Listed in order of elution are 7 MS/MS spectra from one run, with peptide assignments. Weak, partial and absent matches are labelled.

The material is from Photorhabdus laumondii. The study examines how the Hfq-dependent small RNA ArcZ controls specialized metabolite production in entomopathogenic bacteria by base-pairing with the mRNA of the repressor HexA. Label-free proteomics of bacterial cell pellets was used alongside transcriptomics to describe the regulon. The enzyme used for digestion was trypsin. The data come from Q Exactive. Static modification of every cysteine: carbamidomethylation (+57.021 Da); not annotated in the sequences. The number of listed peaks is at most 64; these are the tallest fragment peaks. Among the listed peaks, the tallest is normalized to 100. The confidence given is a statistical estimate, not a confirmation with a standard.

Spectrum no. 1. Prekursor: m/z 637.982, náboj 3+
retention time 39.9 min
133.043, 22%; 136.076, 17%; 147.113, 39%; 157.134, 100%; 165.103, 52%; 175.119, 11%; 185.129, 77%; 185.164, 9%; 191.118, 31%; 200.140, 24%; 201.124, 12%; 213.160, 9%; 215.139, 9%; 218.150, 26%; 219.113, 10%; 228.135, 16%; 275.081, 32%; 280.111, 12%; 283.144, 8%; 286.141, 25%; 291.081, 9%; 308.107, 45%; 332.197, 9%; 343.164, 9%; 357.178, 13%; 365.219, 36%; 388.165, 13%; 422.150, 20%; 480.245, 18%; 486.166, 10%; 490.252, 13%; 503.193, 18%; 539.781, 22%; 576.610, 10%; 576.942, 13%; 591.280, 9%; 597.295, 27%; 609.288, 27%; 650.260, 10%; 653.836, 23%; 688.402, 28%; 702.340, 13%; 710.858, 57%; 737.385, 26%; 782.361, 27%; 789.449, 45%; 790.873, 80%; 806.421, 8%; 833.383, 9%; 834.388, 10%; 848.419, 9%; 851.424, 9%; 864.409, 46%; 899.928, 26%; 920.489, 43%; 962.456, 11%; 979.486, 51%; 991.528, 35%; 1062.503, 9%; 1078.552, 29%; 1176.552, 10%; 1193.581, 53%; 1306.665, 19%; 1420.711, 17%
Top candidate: LAFCNLDVNQKEDFAK, 99%
Modifications: only the fixed ones
Elemental formula: C84H130N22O27S
Matched peaks: 147.113 is y1 +K | 218.150 is y2 +A | 365.219 is y3 +F | 480.245 is y4 +D | 609.288 is y5 +E | 737.385 is y6 +K | 979.486 is y8 +NQ | 490.252 is y8 2+ | 1078.552 is y9 +V | 539.781 is y9 2+ | 1193.581 is y10 +D | 597.295 is y10 2+ | 1306.665 is y11 +L | 653.836 is y11 2+ | 1420.711 is y12 +N | 710.858 is y12 2+ | 790.873 is y13 2+ +C | 864.409 is y14 2+ +F | 576.610 is y14 3+ | 899.928 is y15 2+ +A | 185.129 is b2 +LA | 332.197 is b3 +F | 834.388 is b7 | 200.140 is y2-H2O | 201.124 is y2-NH3 | 591.280 is y5-H2O | 848.419 is y7-NH3 | 962.456 is y8-NH3 | 1176.552 is y10-NH3 | 782.361 is y13-NH3 2+ | 157.134 is a2 | 191.118 is internal AF-CO | 219.113 is internal AF | 228.135 is internal NL | 275.081 is internal CN | 280.111 is internal FC-CO | 308.107 is internal FC | 343.164 is internal NLD | 388.165 is internal CNL | 422.150 is internal FCN | 503.193 is internal CNLD | 133.043 is immonium C(cam) | 576.942 is y14 3+ iso1

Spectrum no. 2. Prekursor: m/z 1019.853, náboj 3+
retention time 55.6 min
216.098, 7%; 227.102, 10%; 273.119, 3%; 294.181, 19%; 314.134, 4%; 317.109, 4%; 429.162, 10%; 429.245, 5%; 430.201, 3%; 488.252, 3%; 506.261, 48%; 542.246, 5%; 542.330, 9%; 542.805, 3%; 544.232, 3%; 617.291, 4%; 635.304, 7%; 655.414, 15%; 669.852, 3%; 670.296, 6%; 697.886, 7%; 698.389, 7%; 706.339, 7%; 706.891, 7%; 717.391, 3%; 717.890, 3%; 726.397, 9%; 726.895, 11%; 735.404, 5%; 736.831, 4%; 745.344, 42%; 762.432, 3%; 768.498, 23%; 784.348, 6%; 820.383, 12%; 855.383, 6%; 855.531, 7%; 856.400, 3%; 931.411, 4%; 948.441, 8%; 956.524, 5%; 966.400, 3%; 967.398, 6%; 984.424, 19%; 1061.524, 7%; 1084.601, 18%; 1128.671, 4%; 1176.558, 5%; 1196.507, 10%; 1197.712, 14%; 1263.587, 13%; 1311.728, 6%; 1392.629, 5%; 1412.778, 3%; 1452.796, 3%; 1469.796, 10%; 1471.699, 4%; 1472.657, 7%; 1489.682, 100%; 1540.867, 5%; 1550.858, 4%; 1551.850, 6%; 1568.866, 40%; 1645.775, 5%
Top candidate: KGGSVLLLSGGDINTGVPESDLQNAEPDFK, 99%
Modifications: none
Elemental formula: C132H213N35O48
Matched peaks: 294.181 is y2 +FK | 506.261 is y4 +PD | 635.304 is y5 +E | 706.339 is y6 +A | 820.383 is y7 +N | 948.441 is y8 +Q | 1061.524 is y9 +L | 1176.558 is y10 +D | 1263.587 is y11 +S | 1392.629 is y12 +E | 1489.682 is y13 +P | 745.344 is y13 2+ | 1645.775 is y15 +GV | 429.245 is b5 | 542.330 is b6 +L | 655.414 is b7 +L | 768.498 is b8 +L | 855.531 is b9 +S | 1084.601 is b12 +GGD | 542.805 is b12 2+ | 1311.728 is b14 +IN | 1412.778 is b15 +T | 706.891 is b15 2+ | 1469.796 is b16 +G | 735.404 is b16 2+ | 1568.866 is b17 +V | 488.252 is y4-H2O | 617.291 is y5-H2O | 931.411 is y8-NH3 | 1472.657 is y13-NH3 | 736.831 is y13-NH3 2+ | 697.886 is b15-H2O 2+ | 726.397 is b16-H2O 2+ | 726.895 is b16-NH3 2+ | 1550.858 is b17-H2O | 1551.850 is b17-NH3 | 1540.867 is a17 | 216.098 is internal NT | 227.102 is internal PE | 273.119 is internal NTG | 314.134 is internal PES | 317.109 is internal SGGD | 429.162 is internal PESD | 542.246 is internal PESDL | 670.296 is internal PESDLQ | 698.389 is b15-H2O 2+ iso1

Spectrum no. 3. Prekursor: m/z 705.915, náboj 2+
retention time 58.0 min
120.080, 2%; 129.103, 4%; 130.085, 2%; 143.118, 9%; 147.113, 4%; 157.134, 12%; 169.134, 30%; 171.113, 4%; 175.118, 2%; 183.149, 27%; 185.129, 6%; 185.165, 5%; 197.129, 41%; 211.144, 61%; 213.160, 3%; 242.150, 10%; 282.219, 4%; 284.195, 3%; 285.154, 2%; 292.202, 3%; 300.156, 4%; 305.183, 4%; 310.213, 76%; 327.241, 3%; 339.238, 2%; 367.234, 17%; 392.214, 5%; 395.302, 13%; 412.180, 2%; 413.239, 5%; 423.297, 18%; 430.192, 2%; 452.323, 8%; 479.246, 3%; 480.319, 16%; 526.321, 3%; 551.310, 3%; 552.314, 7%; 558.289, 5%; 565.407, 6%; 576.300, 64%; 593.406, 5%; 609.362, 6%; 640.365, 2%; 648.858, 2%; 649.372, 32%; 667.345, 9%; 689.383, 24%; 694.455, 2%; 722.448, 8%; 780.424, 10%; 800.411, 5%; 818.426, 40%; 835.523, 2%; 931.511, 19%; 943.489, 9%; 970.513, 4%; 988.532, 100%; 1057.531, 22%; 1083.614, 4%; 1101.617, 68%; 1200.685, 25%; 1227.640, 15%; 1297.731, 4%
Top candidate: LPVLGIELPSSGTK, 99%
Modifications: none
Elemental formula: C64H111N15O20
Matched peaks: 147.113 is y1 +K | 305.183 is y3 +GT | 392.214 is y4 +S | 479.246 is y5 +S | 576.300 is y6 +P | 689.383 is y7 +L | 818.426 is y8 +E | 931.511 is y9 +I | 988.532 is y10 +G | 1101.617 is y11 +L | 551.310 is y11 2+ | 1200.685 is y12 +V | 1297.731 is y13 +P | 649.372 is y13 2+ | 211.144 is b2 +LP | 310.213 is b3 +V | 423.297 is b4 +L | 480.319 is b5 +G | 593.406 is b6 +I | 722.448 is b7 +E | 835.523 is b8 +L | 129.103 is y1-H2O | 130.085 is y1-NH3 | 558.289 is y6-H2O | 800.411 is y8-H2O | 970.513 is y10-H2O | 1083.614 is y11-H2O | 640.365 is y13-H2O 2+ | 292.202 is b3-H2O | 183.149 is a2 | 282.219 is a3 | 395.302 is a4 | 452.323 is a5 | 565.407 is a6 | 694.455 is a7 | 143.118 is internal LG-CO | 169.134 is internal PV-CO | 171.113 is internal LG | 185.165 is internal VL-CO | 197.129 is internal PV | 213.160 is internal VL | 284.195 is internal LGI | 300.156 is internal GIE | 367.234 is internal PVLG | 413.239 is internal LGIE | 430.192 is internal PSSGT | 609.362 is internal PVLGIE

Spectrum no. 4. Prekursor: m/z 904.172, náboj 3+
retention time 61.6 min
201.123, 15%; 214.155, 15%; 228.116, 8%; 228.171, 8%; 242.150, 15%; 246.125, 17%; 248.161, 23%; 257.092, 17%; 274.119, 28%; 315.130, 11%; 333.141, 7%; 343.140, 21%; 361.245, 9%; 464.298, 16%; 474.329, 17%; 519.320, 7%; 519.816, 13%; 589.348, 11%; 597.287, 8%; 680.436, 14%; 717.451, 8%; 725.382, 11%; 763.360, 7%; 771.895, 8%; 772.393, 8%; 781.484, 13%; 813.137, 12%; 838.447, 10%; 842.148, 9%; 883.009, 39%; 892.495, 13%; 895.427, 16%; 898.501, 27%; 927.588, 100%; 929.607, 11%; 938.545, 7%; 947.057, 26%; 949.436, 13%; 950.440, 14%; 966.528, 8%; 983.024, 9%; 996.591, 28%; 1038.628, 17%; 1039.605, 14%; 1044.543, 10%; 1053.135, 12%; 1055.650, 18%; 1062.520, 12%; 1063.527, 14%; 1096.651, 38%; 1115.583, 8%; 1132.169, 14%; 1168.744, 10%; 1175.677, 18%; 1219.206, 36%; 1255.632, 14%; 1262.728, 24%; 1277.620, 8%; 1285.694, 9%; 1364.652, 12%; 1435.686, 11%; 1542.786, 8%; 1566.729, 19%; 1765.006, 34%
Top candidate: WSSSASIVKPQLEEIQPLKDILTK, 99%
Modifications: none
Elemental formula: C123H204N30O38
Matched peaks: 248.161 is y2 +TK | 361.245 is y3 +L | 474.329 is y4 +I | 717.451 is y6 +KD | 927.588 is y8 +PL | 464.298 is y8 2+ | 1055.650 is y9 +Q | 1765.006 is y15 | 883.009 is y15 2+ | 947.057 is y16 2+ +K | 996.591 is y17 2+ +V | 1053.135 is y18 2+ +I | 1096.651 is y19 2+ +S | 1132.169 is y20 2+ +A | 1219.206 is y22 2+ +SS | 813.137 is y22 3+ | 1262.728 is y23 2+ +S | 842.148 is y23 3+ | 274.119 is b2 +WS | 1542.786 is b14 | 771.895 is b14 2+ | 1038.628 is y9-NH3 | 519.320 is y9-H2O 2+ | 519.816 is y9-NH3 2+ | 938.545 is y16-NH3 2+ | 343.140 is b3-H2O | 246.125 is a2 | 898.501 is precursor-NH3 3+ | 201.123 is internal SI | 214.155 is internal QL-CO | 228.171 is internal VK | 242.150 is internal QL | 333.141 is internal SSSA | 597.287 is internal PQLEE | 680.436 is internal PLKDIL | 772.393 is b14 2+ iso1

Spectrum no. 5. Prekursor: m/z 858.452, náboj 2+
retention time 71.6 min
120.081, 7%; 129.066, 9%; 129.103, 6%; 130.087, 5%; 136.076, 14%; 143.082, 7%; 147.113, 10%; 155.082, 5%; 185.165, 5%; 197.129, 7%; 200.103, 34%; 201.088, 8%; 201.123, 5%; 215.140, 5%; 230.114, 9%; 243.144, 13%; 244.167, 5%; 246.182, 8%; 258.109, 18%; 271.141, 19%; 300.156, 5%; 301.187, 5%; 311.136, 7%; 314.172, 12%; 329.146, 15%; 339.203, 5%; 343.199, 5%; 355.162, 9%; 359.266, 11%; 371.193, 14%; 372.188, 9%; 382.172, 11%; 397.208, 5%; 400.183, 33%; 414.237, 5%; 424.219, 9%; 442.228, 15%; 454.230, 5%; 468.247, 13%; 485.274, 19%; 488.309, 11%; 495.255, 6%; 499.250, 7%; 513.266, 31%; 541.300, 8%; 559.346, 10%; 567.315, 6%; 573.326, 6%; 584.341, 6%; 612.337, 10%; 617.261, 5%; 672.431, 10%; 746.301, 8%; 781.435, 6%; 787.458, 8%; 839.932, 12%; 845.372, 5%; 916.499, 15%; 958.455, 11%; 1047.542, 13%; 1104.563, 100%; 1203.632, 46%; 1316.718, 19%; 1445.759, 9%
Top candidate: AAGAELVGMEDLAELVK, 99%
Modifications: none
Elemental formula: C74H126N18O26S
Matched peaks: 147.113 is y1 +K | 246.182 is y2 +V | 359.266 is y3 +L | 488.309 is y4 +E | 559.346 is y5 +A | 672.431 is y6 +L | 787.458 is y7 +D | 916.499 is y8 +E | 1047.542 is y9 +M | 1104.563 is y10 +G | 1203.632 is y11 +V | 1316.718 is y12 +L | 1445.759 is y13 +E | 143.082 is b2 +AA | 200.103 is b3 +G | 271.141 is b4 +A | 400.183 is b5 +E | 513.266 is b6 +L | 612.337 is b7 +V | 129.103 is y1-H2O | 130.087 is y1-NH3 | 382.172 is b5-H2O | 495.255 is b6-H2O | 243.144 is a4 | 372.188 is a5 | 485.274 is a6 | 584.341 is a7 | 129.066 is internal AG | 201.088 is internal AE | 258.109 is internal GAE | 300.156 is internal DLA | 314.172 is internal AEL | 329.146 is internal AGAE | 371.193 is internal GAEL

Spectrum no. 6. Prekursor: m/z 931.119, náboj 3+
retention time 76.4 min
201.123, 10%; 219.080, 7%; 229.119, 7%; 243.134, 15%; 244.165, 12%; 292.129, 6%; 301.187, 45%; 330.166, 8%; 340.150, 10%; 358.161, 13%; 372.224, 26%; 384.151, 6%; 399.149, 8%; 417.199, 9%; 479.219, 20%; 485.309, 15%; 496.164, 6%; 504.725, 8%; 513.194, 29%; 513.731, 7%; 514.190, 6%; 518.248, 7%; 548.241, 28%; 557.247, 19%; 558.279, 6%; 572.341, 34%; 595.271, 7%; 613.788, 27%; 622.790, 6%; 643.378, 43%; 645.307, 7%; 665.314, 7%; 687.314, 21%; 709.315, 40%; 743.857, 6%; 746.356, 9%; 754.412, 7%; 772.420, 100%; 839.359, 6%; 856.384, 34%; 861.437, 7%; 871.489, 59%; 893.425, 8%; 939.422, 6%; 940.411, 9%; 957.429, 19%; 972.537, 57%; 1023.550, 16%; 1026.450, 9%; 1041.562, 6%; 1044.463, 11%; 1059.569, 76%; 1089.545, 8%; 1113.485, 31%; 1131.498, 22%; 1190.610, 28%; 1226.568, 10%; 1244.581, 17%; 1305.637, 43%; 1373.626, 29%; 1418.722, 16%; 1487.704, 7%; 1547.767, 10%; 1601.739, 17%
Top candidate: NPGDEPVFTSSLELDMSTVEASLAGPK, 70%; or PNGDEPVFTSSLELDMSTVEASLAGPK, 25%
Matched peaks, assuming the first: 244.165 is y2 +PK | 301.187 is y3 +G | 372.224 is y4 +A | 485.309 is y5 +L | 572.341 is y6 +S | 643.378 is y7 +A | 772.420 is y8 +E | 871.489 is y9 +V | 972.537 is y10 +T | 1059.569 is y11 +S | 1190.610 is y12 +M | 1305.637 is y13 +D | 1418.722 is y14 +L | 1547.767 is y15 +E | 384.151 is b4 | 513.194 is b5 +E | 709.315 is b7 +PV | 856.384 is b8 +F | 957.429 is b9 +T | 1044.463 is b10 +S | 1131.498 is b11 +S | 1244.581 is b12 +L | 1373.626 is b13 +E | 1601.739 is b15 +LD | 754.412 is y8-H2O | 1041.562 is y11-H2O | 496.164 is b5-NH3 | 839.359 is b8-NH3 | 939.422 is b9-H2O | 940.411 is b9-NH3 | 1026.450 is b10-H2O | 1113.485 is b11-H2O | 1226.568 is b12-H2O | 201.123 is internal SL | 219.080 is internal MS | 229.119 is internal LD | 243.134 is internal LE | 330.166 is internal SLE | 340.150 is internal ELD-H2O | 358.161 is internal ELD | 399.149 is internal PGDE | 417.199 is internal SSLE | 595.271 is internal PGDEPV | 514.190 is b5 iso1

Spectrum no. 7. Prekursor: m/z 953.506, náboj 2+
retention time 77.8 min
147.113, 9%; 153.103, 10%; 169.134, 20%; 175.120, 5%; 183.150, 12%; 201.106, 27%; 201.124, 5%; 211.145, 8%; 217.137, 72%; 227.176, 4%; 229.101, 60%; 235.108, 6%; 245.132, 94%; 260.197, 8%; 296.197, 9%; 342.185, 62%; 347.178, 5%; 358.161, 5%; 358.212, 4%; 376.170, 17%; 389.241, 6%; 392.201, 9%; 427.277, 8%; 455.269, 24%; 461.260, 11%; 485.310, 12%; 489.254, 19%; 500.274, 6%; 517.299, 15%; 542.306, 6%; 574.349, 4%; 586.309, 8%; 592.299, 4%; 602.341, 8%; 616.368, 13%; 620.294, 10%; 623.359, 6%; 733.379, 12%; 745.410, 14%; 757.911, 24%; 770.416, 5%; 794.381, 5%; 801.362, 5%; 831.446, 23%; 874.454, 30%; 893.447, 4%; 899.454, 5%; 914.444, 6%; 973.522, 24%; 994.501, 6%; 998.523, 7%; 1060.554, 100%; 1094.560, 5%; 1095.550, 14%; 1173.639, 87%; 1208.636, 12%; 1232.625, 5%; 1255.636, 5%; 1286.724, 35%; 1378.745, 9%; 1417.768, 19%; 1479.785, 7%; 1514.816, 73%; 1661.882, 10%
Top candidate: IMFPMIISVEEVQELK, 99%
Modifications: none
Elemental formula: C87H144N18O25S2
Matched peaks: 147.113 is y1 +K | 260.197 is y2 +L | 389.241 is y3 +E | 517.299 is y4 +Q | 616.368 is y5 +V | 745.410 is y6 +E | 874.454 is y7 +E | 973.522 is y8 +V | 1060.554 is y9 +S | 1173.639 is y10 +I | 1286.724 is y11 +I | 1417.768 is y12 +M | 1514.816 is y13 +P | 757.911 is y13 2+ | 1661.882 is y14 +F | 831.446 is y14 2+ | 245.132 is b2 +IM | 392.201 is b3 +F | 489.254 is b4 +P | 620.294 is b5 +M | 733.379 is b6 +I | 500.274 is y4-NH3 | 217.137 is a2 | 461.260 is a4 | 592.299 is a5 | 201.106 is internal PM-CO | 201.124 is internal IS | 227.176 is internal II | 229.101 is internal PM | 342.185 is internal PMI | 358.161 is internal VEE | 358.212 is internal MII | 376.170 is internal MFP | 455.269 is internal PMII | 542.306 is internal PMIIS